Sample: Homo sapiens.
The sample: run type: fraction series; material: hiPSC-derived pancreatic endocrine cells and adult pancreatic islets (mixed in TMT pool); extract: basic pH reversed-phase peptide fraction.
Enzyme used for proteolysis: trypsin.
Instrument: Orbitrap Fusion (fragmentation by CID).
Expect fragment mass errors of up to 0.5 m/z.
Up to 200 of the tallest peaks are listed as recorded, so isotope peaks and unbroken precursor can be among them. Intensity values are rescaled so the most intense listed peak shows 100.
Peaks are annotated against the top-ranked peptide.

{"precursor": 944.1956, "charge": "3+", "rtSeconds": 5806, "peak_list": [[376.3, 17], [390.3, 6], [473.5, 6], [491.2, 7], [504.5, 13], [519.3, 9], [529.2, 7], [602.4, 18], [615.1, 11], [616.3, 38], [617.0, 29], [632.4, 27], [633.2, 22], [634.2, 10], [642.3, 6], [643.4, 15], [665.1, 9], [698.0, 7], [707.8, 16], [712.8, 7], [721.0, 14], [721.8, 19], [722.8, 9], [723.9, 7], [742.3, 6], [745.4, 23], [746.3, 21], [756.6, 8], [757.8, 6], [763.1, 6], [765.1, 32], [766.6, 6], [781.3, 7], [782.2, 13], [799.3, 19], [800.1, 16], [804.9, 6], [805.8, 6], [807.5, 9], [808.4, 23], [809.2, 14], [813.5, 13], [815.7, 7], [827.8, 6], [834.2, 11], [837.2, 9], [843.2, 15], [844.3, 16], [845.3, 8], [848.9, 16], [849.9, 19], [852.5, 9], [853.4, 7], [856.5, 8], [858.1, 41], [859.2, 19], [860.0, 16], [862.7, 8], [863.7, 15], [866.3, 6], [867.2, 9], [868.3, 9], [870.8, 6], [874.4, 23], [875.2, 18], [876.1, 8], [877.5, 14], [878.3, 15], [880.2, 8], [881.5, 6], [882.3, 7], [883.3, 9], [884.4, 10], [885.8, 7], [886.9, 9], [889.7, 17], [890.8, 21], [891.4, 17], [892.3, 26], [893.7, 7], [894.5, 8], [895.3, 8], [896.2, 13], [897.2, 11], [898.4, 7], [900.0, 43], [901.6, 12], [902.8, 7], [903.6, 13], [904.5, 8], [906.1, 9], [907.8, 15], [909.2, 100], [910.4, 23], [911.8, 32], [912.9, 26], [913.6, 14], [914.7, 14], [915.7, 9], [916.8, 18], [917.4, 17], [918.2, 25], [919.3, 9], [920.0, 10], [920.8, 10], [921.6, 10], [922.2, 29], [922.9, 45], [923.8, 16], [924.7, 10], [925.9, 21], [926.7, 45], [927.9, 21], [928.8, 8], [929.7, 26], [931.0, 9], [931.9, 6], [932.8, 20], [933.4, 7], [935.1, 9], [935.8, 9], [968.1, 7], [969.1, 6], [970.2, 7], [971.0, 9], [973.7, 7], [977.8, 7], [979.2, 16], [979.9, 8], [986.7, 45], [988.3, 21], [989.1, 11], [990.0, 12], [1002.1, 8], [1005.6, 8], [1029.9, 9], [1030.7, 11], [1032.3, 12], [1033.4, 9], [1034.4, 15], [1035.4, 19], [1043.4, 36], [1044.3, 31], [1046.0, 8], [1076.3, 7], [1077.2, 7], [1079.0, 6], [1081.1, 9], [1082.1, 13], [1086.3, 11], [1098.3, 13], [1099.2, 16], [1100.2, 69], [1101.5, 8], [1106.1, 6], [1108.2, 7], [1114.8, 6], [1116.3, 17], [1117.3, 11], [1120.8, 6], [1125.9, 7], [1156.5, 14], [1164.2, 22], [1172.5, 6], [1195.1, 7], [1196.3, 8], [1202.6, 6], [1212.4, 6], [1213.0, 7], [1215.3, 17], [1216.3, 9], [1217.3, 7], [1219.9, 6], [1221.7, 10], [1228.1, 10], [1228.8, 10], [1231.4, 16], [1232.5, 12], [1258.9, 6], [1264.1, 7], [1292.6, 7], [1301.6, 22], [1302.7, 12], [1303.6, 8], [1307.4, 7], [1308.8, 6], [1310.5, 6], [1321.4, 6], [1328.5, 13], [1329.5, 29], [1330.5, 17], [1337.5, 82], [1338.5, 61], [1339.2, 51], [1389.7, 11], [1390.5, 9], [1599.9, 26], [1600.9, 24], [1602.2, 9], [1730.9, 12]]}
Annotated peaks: b13 2+ at 986.7, b11 2+ at 858.1, b6 2+ or b3-NH3 at 616.3, y14 2+ at 1043.4, b9 2+ at 765.1, b12 2+ at 922.2, y3 at 632.4, y12 at 1599.9, y12 M+1 at 1600.9, y4 at 745.4, b10 2+ at 808.4, b5 at 874.4, b16 2+ at 1164.2, y1 at 376.3, y13 2+ at 979.2, y2 at 504.5, y10 at 1389.7, y10 M+1 at 1390.5, b2 at 519.3, b5-H2O at 856.5, a2 at 491.2, b1 at 390.3
Matches:
- (tmt)-C(cam)ENIQK(tmt)PLSSVQENIQQK(tmt) 99%
Calculated mass: 2829.5627 Da | Share of listed intensity explained: 16% | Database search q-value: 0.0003 | Source protein: Kinesin-like protein KIF11 (KIF11, P52732) | Residues: 740-757 | Neutral mass: 2829.565 Da